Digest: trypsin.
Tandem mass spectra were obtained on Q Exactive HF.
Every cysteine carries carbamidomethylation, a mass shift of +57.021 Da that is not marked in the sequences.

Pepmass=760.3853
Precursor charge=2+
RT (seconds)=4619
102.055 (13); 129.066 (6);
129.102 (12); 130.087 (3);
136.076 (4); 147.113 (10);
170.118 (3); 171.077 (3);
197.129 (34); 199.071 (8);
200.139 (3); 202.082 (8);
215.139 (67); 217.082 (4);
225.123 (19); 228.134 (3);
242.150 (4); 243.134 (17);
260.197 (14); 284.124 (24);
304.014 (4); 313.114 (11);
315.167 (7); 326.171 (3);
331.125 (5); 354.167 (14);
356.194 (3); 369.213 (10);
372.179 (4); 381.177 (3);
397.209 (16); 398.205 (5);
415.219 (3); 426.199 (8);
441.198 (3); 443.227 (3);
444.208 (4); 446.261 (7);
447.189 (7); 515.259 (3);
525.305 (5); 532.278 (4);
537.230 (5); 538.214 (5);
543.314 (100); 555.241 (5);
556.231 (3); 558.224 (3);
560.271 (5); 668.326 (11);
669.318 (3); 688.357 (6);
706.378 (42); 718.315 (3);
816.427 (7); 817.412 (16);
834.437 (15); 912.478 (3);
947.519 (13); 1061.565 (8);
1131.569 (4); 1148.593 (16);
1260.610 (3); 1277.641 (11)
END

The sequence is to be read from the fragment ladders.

The precursor ion at m/z 760.3853 carries charge 2+, so its neutral mass is 1518.756 Da.

y series, reading in from the C-terminus, initial value water plus a proton (19.018):
y1 147.113: +128.095 = K
y2 260.197: +113.084 = L/I
y 446.261: +186.064 = maybe W, or A + D, or E + G; order not shown
y 543.314: +97.053 = P
y 706.378: +163.064 = Y
y 834.437: +128.059 = Q
y 947.519: +113.082 = L/I
y 1061.565: +114.046 = N
y 1148.593: +87.028 = S
y 1277.641: +129.048 = E
From the end of the y ladder to the whole peptide (MH+): 242.12 = maybe E + L/I, or K + N; order not shown

b series from the N-terminal end, starting value H+ (1.007):
b2 243.134: +242.127 = maybe E + L/I, or K + N; order not shown
b3 372.179: +129.045 = E

Combined: [gap 242.127]ESNLQYP[gap 186.064]LK. These steps give only the mass of each gap. I and L are not distinguished.

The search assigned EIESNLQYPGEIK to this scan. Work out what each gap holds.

242.127: EI, 242.127 by calculation
186.064: GE, 186.064 by calculation
Calculated mass 1518.757 Da; observed 1518.756 Da.

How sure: high, 99%
Annotation: 102.06 is a1 | 129.10 is y1-H2O | 130.09 is y1-NH3 | 136.08 is immonium Y | 147.11 is y1 | 199.07 is internal ES-H2O | 200.14 is internal NL-CO | 202.08 is internal SN | 215.14 is a2 | 217.08 is internal ES | 225.12 is b2-H2O | 228.13 is internal NL | 242.15 is internal LQ | 243.13 is b2 | 260.20 is y2 | 284.12 is internal PGE | 313.11 is internal ESN-H2O | 315.17 is internal SNL | 331.13 is internal ESN | 354.17 is b3-H2O | 356.19 is internal NLQ | 372.18 is b3 | 397.21 is internal PGEI | 441.20 is b4-H2O | 443.23 is internal SNLQ | 444.21 is internal IESN | 446.26 is y4 | 447.19 is internal YPGE | 525.31 is y5-H2O | 543.31 is y5 | 555.24 is b5-H2O | 668.33 is b6-H2O | 706.38 is y6 | 816.43 is y7-H2O | 817.41 is y7-NH3 | 834.44 is y7 | 947.52 is y8 | 1061.57 is y9 | 1131.57 is y10-NH3 | 1148.59 is y10 | 1260.61 is y11-NH3 | 1277.64 is y11